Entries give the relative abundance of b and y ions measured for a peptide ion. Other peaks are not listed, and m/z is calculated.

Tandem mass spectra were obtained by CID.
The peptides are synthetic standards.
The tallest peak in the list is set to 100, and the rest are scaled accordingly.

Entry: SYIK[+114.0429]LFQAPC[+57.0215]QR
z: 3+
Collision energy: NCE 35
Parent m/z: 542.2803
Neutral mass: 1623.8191
1065.573, 5 b8
994.536, 4 b7
866.477, 7 b6
769.401, 2 y11^2
759.357, 8 y6
725.861, 4 b11^2
719.409, 18 b5
687.869, 75 y10^2
661.832, 6 b10^2
631.298, 100 y5
606.325, 13 b4
581.816, 2 b9^2
560.261, 70 y4
533.290, 50 b8^2
510.258, 32 y8^2
497.771, 26 b7^2
463.208, 12 y3
453.716, 41 y7^2
433.742, 7 b6^2
380.182, 10 y6^2
364.187, 11 b3
360.208, 1 b5^2
316.153, 15 y5^2
303.666, 2 b4^2
303.178, 2 y2
280.634, 28 y4^2
251.103, 16 b2
175.119, 1 y1

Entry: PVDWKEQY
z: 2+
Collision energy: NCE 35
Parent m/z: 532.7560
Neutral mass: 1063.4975
967.452, 14 y7
883.431, 11 b7
868.384, 100 y6
755.372, 5 b6
753.357, 24 y5
626.330, 4 b5
567.277, 10 y4
498.235, 9 b4
442.219, 13 b7^2
439.182, 1 y3
378.190, 2 b6^2
313.668, 2 b5^2
312.155, 20 b3
310.140, 3 y2
197.128, 10 b2
182.081, 5 y1

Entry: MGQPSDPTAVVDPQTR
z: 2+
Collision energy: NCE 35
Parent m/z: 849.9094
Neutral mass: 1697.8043
1524.700, 2 b15
1423.652, 1 b14
1382.691, 30 y13
1285.638, 4 y12
1198.541, 46 b12
1083.514, 100 b11
986.527, 4 y9
984.445, 17 b10
885.377, 21 b9
814.340, 33 b8
784.389, 4 y15^2
755.878, 8 y14^2
715.373, 27 y6
691.849, 85 y13^2
616.305, 61 y5
599.807, 2 y11^2
542.293, 1 y10^2
501.213, 81 b5
317.128, 10 b3

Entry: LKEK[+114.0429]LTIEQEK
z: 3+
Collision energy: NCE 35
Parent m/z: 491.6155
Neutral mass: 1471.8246
860.472, 10 y7
827.499, 17 b6
747.388, 69 y6
726.451, 36 b5
680.378, 31 y10^2
663.867, 9 b10^2
646.341, 99 y5
616.330, 23 y9^2
613.367, 30 b4
599.346, 3 b9^2
551.809, 9 y8^2
535.316, 9 b8^2
533.257, 92 y4
470.795, 69 b7^2
430.740, 12 y7^2
414.253, 100 b6^2
404.214, 12 y3
374.198, 38 y6^2
371.229, 7 b3
363.729, 82 b5^2
323.674, 22 y5^2
307.187, 15 b4^2
276.155, 2 y2
242.186, 21 b2
147.113, 4 y1

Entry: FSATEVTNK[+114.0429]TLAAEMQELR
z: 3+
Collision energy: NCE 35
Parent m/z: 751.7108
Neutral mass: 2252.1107
1448.738, 2 b13
1377.701, 3 b12
1306.664, 7 b11
1193.580, 8 b10
1161.593, 8 y10
1092.532, 9 b9
1060.546, 17 y9
1053.528, 16 y18^2
1040.007, 18 b18^2
1010.012, 29 y17^2
983.465, 23 b17^2
974.494, 58 y16^2
947.461, 98 y8
923.970, 22 y15^2
918.943, 12 b16^2
876.424, 100 y7
859.449, 60 y14^2
854.914, 19 b15^2
850.394, 14 b8
809.914, 35 y13^2
805.387, 81 y6
789.394, 22 b14^2
759.391, 3 y12^2
736.351, 19 b7
724.873, 26 b13^2
702.369, 19 y11^2
689.354, 32 b12^2
676.345, 80 y5
653.836, 15 b11^2
635.304, 37 b6
597.293, 10 b10^2
581.300, 8 y10^2
546.770, 8 b9^2
545.304, 55 y4
536.235, 14 b5
530.776, 15 y9^2
474.234, 5 y8^2
438.716, 3 y7^2
417.246, 26 y3
407.193, 8 b4
403.197, 2 y6^2
338.676, 3 y5^2
306.145, 2 b3
288.203, 22 y2
273.156, 2 y4^2
235.108, 4 b2

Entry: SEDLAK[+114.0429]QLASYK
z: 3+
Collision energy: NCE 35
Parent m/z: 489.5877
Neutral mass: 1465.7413
886.427, 5 b7
758.368, 5 b6
709.388, 19 y6
690.362, 6 y11^2
660.825, 1 b11^2
625.841, 100 y10^2
581.329, 30 y5
579.293, 1 b10^2
568.327, 17 y9^2
535.777, 3 b9^2
516.230, 16 b5
511.785, 27 y8^2
500.259, 5 b8^2
476.267, 42 y7^2
468.245, 68 y4
445.193, 13 b4
443.717, 11 b7^2
397.208, 18 y3
379.688, 7 b6^2
355.198, 6 y6^2
332.109, 13 b3
310.176, 3 y2
291.168, 3 y5^2
217.082, 20 b2
199.108, 2 y3^2
147.113, 1 y1

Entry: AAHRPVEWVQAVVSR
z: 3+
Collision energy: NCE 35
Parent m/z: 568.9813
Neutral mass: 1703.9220
1073.574, 1 y9
1046.553, 13 b9
947.485, 13 b8
944.531, 4 y8
781.931, 13 y13^2
765.912, 2 b14^2
761.405, 13 b7
758.452, 13 y7
722.396, 7 b13^2
713.402, 14 y12^2
672.862, 13 b12^2
659.383, 85 y6
635.351, 7 y11^2
632.363, 3 b6
623.328, 36 b11^2
587.809, 39 b10^2
537.291, 3 y9^2
533.294, 3 b5
531.325, 55 y5
523.780, 100 b9^2
474.246, 67 b8^2
472.769, 4 y8^2
460.288, 41 y4
436.242, 6 b4
381.206, 11 b7^2
379.730, 5 y7^2
361.219, 18 y3
330.195, 6 y6^2
316.685, 2 b6^2
280.140, 2 b3
262.151, 8 y2
175.119, 1 y1

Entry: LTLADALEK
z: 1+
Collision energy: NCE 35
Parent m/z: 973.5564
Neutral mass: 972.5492
860.472, 11 y8
827.451, 38 b8
759.425, 48 y7
698.408, 37 b7
646.341, 40 y6
585.324, 50 b6
575.304, 51 y5
514.287, 14 b5
460.277, 100 y4
399.260, 12 b4
389.239, 27 y3
328.223, 2 b3
276.155, 3 y2

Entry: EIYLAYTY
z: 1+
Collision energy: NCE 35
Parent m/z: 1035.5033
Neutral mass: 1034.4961
854.429, 100 b7
793.377, 12 y6
753.382, 94 b6
630.313, 8 y5
590.318, 44 b5
519.281, 9 b4
517.229, 3 y4
446.192, 2 y3
406.197, 7 b3

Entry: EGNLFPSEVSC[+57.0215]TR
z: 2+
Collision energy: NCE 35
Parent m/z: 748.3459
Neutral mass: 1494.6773
1195.578, 2 y10
1082.494, 22 y9
973.463, 1 b9
935.425, 100 y8
838.372, 2 y7
658.320, 1 b6
622.298, 4 y5
561.267, 19 b5
541.750, 2 y9^2
523.229, 8 y4
414.198, 3 b4
301.114, 4 b3

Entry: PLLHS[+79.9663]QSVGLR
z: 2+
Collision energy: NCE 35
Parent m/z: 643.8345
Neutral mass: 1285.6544
963.441, 2 y8
826.382, 3 y7
659.383, 2 y6
595.308, 100 y10^2
538.766, 6 y9^2
531.325, 2 y5
482.224, 3 y8^2
461.287, 2 b4
444.293, 1 y4
345.224, 3 y3
324.228, 1 b3
211.144, 1 b2

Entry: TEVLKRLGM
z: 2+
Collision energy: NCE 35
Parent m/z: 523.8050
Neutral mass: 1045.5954
840.530, 1 b7
816.512, 37 y7
727.446, 9 b6
717.444, 58 y6
604.360, 54 y5
476.265, 32 y4
473.281, 15 y8^2
449.279, 5 b8^2
443.250, 5 b4
420.769, 20 b7^2
408.760, 100 y7^2
364.227, 2 b6^2
359.226, 8 y6^2
330.166, 29 b3
320.164, 3 y3
286.176, 1 b5^2
231.098, 51 b2
207.080, 2 y2

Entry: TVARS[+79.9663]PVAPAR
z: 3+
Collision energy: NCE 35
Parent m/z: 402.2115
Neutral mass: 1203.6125
595.260, 1 b5
552.290, 1 y10^2
502.755, 100 y9^2
467.237, 1 y8^2
431.713, 2 b8^2
414.246, 8 y4
396.194, 3 b7^2
343.209, 6 y3
305.687, 13 y6^2
201.123, 11 b2